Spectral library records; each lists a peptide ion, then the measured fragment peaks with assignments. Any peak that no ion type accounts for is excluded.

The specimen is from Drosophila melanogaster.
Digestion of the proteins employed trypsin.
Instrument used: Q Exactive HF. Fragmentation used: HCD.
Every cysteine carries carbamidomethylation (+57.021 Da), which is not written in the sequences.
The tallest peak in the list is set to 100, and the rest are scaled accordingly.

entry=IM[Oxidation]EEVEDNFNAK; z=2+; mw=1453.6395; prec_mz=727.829
mass	height %	label
120.081	23	Imm-F
129.103	23	y1-18
130.087	9	y1-17
147.113	12	y1
197.129	36	b2-64
218.150	11	y2
261.126	67	b2
332.194	24	y3
390.170	26	b3
406.127	30	int(M[Oxidation]EE)
455.214	8	b4-64
479.259	21	y4
505.197	9	int(M[Oxidation]EEV)
519.213	9	b4
593.306	40	y5
662.277	8	y11-18^2
671.282	7	y11^2
695.832	32	p-64^2
708.332	34	y6
819.371	7	y7-18
837.372	64	y7
936.437	72	y8
1065.486	40	y9
1176.514	22	y10-18
1194.526	100	y10
Probability correct: 99%

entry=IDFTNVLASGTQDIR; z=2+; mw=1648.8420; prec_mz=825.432
mass	height %	label
120.081	39	Imm-F
158.092	3	y1-17
175.120	18	y1
186.125	3	int(NV-28)
201.123	13	a2
214.119	3	int(NV)
216.098	4	int(TN)
229.118	16	b2
249.124	5	int(FT)
263.102	3	int(DF)
288.203	45	y2
315.167	4	int(TNV)
376.188	4	b3
459.225	3	b4-18
478.196	4	int(DFTN)
591.285	4	b5
632.342	4	y5
673.323	4	b6-17
689.358	16	y6
776.394	50	y7
829.426	4	y8-18
830.392	3	y8-17
847.428	71	y8
942.495	4	y9-18
960.513	100	y9
1059.582	23	y10
1173.618	22	y11
1274.674	13	y12
Probability correct: 99%

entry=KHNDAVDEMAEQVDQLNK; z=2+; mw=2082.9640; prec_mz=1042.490
mass	height %	label
147.113	14	y1
261.156	98	y2
266.162	39	b2
374.240	57	y3
484.289	27	y4-18
485.274	37	y4-17
502.299	89	y4
566.269	32	b5
617.324	100	y5
665.344	47	b6
716.395	50	y6
844.457	46	y7
973.498	39	y8
1040.458	37	b9
1044.541	50	y9
1240.540	29	b11
1368.584	27	b12
1467.655	14	b13
1468.670	25	b13 iso1
1518.714	14	y13
1582.683	13	b14
Probability correct: 99%